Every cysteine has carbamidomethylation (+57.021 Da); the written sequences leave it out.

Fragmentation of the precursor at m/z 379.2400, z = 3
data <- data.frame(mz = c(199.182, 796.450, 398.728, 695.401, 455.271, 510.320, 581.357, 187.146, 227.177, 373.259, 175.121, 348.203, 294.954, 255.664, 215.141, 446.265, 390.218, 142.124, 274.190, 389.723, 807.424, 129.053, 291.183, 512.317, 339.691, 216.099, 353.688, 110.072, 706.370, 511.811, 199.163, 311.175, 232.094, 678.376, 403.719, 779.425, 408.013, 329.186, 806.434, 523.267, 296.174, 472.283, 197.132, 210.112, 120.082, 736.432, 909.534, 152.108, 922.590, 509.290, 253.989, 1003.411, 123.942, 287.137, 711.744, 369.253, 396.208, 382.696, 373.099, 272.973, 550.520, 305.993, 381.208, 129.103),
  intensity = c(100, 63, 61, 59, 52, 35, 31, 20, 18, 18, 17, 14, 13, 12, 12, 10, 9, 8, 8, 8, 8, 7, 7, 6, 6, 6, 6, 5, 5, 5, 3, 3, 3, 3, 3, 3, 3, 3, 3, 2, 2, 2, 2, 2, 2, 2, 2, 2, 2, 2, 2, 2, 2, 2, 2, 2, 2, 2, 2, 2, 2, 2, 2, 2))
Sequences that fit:
- LIITNAHVVR (confidence 99%)
Chemical formula: C51H90N16O13 | Mass error: +9.5 ppm | Share of listed intensity explained: 85% | Cleavages seen: 9 of 9 | Residues the ladder does not order: none
Ion assignments:
110.072 immonium H
175.121 y1
187.146 internal-IT-CO
197.132 internal-IT-H2O
199.182 a2
215.141 internal-IT
216.099 internal-TN
227.177 b2
255.664 y4^2
274.190 y2
287.137 internal-TNA
291.183 y5^2
311.175 internal-ITN-H2O
329.186 internal-ITN
339.691 y6-NH3^2
348.203 y6^2
373.259 y3
389.723 y7-H2O^2
390.218 y7-NH3^2
398.728 y7^2
446.265 y8-H2O^2
455.271 y8^2
510.320 y4
511.811 y9^2
512.317 y9^2 M+1
581.357 y5
678.376 y6-NH3
695.401 y6
779.425 y7-NH3
796.450 y7
909.534 y8

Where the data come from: Biological source: Homo sapiens. Precursor fragmentation: HCD.